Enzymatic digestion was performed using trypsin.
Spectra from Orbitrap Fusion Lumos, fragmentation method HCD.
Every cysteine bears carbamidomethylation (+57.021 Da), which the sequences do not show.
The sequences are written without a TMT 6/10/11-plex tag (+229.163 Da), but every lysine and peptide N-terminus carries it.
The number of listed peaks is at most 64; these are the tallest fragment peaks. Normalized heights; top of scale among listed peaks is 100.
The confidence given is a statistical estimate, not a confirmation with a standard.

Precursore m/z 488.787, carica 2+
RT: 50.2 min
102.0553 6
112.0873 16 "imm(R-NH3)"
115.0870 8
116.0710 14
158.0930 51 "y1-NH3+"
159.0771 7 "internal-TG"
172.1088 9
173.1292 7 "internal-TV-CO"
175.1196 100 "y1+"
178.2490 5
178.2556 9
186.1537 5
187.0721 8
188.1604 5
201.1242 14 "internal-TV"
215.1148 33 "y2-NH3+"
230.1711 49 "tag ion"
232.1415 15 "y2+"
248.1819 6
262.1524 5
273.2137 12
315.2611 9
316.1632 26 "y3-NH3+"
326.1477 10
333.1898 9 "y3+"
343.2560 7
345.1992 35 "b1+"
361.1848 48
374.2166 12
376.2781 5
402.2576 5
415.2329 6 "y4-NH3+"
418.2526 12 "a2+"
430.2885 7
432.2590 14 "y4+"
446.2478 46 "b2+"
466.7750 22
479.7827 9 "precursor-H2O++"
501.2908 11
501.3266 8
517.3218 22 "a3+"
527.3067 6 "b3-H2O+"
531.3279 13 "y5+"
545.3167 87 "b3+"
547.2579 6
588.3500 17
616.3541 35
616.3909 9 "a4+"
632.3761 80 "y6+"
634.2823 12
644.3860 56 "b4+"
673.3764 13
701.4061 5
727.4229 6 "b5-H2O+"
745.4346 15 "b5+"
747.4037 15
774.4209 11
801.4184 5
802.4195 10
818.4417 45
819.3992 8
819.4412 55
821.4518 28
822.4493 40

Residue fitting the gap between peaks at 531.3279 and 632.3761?
The residue matching the gap of 101.0482 is threonine (T), residue mass 101.0477.

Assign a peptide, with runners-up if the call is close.
DTVVTGR (0.99)